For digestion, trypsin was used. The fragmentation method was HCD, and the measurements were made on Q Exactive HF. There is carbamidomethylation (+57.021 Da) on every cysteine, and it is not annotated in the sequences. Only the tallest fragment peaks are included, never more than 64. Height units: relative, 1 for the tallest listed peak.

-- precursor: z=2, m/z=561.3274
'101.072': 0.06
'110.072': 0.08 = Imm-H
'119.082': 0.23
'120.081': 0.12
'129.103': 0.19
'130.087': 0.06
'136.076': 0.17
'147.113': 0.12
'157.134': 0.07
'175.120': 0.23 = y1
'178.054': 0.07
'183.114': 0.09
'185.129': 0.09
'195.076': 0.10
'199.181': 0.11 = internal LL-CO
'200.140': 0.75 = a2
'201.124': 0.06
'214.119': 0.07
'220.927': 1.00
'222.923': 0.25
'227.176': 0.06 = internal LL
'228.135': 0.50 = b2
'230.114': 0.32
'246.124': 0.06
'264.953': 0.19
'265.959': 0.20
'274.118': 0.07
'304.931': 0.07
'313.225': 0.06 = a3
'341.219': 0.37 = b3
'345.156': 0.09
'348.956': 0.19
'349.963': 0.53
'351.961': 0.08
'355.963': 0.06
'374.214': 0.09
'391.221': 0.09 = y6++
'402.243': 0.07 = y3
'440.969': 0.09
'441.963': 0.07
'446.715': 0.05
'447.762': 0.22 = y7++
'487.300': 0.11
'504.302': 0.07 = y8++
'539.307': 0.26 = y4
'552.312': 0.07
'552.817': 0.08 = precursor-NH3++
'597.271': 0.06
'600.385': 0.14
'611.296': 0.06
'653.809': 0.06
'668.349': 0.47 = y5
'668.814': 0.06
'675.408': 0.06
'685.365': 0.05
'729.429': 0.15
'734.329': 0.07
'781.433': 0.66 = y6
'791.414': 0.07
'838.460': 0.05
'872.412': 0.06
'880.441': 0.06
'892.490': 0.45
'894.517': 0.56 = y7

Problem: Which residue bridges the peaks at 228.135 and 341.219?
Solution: Taking the difference yields 113.084, in agreement with leucine or isoleucine (L/I), residue mass 113.084.

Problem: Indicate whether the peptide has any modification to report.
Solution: None.

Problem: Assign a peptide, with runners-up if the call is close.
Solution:
1) NLLIEHNLR - 99%

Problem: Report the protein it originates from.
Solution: RNA polymerase sigma factor (DFP98_124133, A0A3D9IS25, Cohnella phaseoli), residues 52 to 60 (not unique: other genes encoding it, 1).

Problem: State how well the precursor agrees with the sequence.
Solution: With a calculated m/z of 561.3249, the error comes to +4.4 ppm.